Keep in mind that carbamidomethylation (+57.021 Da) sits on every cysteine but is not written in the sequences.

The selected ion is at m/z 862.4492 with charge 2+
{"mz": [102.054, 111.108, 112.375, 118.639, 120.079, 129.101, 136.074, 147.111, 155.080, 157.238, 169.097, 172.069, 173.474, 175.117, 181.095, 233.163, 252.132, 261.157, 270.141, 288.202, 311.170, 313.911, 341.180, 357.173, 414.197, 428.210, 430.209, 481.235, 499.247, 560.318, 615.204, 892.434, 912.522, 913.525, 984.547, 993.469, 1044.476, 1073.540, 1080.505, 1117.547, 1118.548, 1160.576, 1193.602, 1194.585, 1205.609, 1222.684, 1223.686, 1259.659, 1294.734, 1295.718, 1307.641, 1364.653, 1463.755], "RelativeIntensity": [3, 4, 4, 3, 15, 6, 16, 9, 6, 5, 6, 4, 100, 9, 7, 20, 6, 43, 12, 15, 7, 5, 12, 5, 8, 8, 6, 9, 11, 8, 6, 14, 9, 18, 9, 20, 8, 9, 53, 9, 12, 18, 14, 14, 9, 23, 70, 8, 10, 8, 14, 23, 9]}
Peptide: IFVGNLSTSTTAEDLR
Certainty: 99%
Calculated mass: 1722.8788 Da
Error: +2.9 ppm
Taxon: Labeo rohita
Peaks accounted for: 102.054 = imm E | 120.079 = imm F | 175.117 = y1+ | 233.163 = a2+ | 261.157 = b2+ | 288.202 = y2+ | 892.434 = y8+ | 993.469 = y9+ | 1080.505 = y10+ | 1193.602 = y11+ | 1307.641 = y12+ | 1364.653 = y13+ | 1463.755 = y14+
Probably mixed in: ASPTAAPAAAPMVVPLTR [z=2] - 357.173 = b4+ | 428.210 = b5+ | 499.247 = b6+ | 912.522 = y8+ | 1222.684 = y12+

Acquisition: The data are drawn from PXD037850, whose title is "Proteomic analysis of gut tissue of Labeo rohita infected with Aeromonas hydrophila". The specimen is from Labeo rohita. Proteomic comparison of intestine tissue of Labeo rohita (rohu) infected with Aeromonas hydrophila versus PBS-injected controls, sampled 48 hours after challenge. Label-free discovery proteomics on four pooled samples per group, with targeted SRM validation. Conditions of this sample: material: intestine tissue; treatment: vehicle (PBS injection); time: 48 hours post infection. The peptides result from digestion with trypsin. Peptides were fragmented with HCD and the spectra were recorded on Orbitrap Fusion.